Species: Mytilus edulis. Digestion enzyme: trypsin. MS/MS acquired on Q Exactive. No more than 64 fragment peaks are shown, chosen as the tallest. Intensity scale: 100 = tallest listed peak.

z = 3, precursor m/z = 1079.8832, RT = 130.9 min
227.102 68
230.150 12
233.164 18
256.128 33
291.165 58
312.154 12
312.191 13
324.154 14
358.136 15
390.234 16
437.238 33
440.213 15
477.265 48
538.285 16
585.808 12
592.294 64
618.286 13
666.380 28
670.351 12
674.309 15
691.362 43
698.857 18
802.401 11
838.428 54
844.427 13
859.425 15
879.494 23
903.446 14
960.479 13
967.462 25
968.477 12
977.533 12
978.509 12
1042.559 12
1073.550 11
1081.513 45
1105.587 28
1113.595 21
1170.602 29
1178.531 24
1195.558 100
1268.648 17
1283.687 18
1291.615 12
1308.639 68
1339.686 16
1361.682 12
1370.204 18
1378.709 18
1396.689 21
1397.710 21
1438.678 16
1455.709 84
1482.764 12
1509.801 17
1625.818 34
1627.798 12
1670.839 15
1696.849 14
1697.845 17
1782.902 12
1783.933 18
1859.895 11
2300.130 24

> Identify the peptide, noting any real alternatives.
SSVPEPITKPDVQYAGIFINNEFVDSVSGK
Assignment confidence: 99%
Other candidates: none in contention

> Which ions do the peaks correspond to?
internal PE 227.10; internal TK 230.15; b3-H2O 256.13; y3 291.17; internal PDV 312.15; internal PIT 312.19; internal PEP 324.15; internal NNE 358.14; y4 390.23; internal PEPI 437.24; internal PDVQ 440.21; y5 477.27; internal PEPIT 538.29; y6 592.29; internal PEPITK 666.38; internal PDVQYA 674.31; y7 691.36; y8 838.43; y9 967.46; y10 1081.51; y11-NH3 1178.53; y11 1195.56; y12-NH3 1291.62; y12 1308.64; b13-NH3 1361.68; b13 1378.71; y13-NH3 1438.68; y13 1455.71; y27++ 1482.76; y15 1625.82; y16 1696.85; y16 isotope 1697.85; y17 1859.90

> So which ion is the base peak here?
The m/z 1195.558 peak is y11, meaning the last 11 residues (NNEFVDSVSGK), charge 1+.

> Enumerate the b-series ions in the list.
b13.

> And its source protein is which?
aldehyde dehydrogenase (NAD(+)) (MEDL_37064, A0A8S3T4E0), residues 26 to 55.

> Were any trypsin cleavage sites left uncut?
No site was missed.